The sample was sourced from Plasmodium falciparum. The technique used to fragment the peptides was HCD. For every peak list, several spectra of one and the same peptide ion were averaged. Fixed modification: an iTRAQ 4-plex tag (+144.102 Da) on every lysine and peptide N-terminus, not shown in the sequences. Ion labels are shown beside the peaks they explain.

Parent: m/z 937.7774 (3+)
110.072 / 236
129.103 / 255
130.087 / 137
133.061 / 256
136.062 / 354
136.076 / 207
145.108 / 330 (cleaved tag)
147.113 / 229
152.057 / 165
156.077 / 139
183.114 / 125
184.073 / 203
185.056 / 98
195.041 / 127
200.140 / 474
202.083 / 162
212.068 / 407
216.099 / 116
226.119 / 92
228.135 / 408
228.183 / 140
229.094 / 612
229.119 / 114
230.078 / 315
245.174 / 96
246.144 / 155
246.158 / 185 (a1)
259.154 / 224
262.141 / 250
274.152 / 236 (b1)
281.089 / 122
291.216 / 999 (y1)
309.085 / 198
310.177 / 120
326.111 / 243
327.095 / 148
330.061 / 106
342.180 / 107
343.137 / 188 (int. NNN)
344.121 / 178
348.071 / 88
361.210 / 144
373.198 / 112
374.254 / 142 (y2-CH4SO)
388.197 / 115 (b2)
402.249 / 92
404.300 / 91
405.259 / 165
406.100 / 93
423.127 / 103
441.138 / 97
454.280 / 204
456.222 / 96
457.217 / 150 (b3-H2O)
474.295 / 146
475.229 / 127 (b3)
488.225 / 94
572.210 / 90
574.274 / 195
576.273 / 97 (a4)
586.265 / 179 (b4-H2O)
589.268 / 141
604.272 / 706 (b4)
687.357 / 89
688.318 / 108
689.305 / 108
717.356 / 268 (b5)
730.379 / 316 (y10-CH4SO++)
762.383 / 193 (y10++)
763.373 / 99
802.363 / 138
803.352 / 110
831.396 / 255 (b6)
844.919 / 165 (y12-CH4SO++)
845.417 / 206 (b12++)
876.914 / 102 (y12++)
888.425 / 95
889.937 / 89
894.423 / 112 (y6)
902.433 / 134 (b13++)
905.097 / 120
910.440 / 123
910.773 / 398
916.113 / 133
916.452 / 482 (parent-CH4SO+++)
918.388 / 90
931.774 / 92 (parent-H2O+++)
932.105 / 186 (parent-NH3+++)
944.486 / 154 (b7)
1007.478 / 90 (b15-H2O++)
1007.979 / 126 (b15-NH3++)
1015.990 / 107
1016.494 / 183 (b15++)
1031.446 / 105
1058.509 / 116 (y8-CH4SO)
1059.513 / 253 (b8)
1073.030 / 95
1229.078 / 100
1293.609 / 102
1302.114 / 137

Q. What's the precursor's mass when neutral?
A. 2810.310 Da, the result of (m/z minus 1.00728) times 3.

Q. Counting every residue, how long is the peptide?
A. A total of 20 residues.

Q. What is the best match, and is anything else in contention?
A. ENSEINLDNDKENNNNNNM[Oxidation]K
Conf.: high

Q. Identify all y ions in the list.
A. y1, y6, y10 and y12.

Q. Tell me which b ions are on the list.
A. b1, b2, b3, b4, b5, b6, b7, b8, b12, b13 and b15.